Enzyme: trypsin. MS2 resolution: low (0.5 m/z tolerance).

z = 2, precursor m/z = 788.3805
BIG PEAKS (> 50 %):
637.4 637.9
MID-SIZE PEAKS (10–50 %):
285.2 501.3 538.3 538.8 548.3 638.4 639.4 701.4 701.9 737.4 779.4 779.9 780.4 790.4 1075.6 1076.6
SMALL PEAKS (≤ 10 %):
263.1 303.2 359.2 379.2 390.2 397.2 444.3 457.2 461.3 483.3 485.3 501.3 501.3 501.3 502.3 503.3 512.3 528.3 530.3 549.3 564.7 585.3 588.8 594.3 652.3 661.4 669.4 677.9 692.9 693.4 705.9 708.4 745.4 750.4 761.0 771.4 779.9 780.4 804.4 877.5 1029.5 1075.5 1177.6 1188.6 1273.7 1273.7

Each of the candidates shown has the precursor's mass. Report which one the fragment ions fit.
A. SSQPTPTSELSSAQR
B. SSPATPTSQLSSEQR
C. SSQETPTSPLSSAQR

A.

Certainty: firm, 99%
Peak labels:
| m/z | ion |
|---|---|
| 461.3 | y4 |
| 548.3 | y5 |
| 661.4 | y6 |
| 790.4 | y7 |
| 877.5 | y8 |
| 1075.6 | y10 |
| 538.3 | y10^2+ |
| 588.8 | y11^2+ |
| 637.4 | y12^2+ |
| 701.4 | y13^2+ |
| 501.3 | b5 |
| 444.3 | y4-17 |
| 530.3 | y5-18 |
| 483.3 | b5-18 |
| 285.2 | b3-18 or y2-18 |
| 779.4 | p-18^2+ |
| 549.3 | y5 M+1 |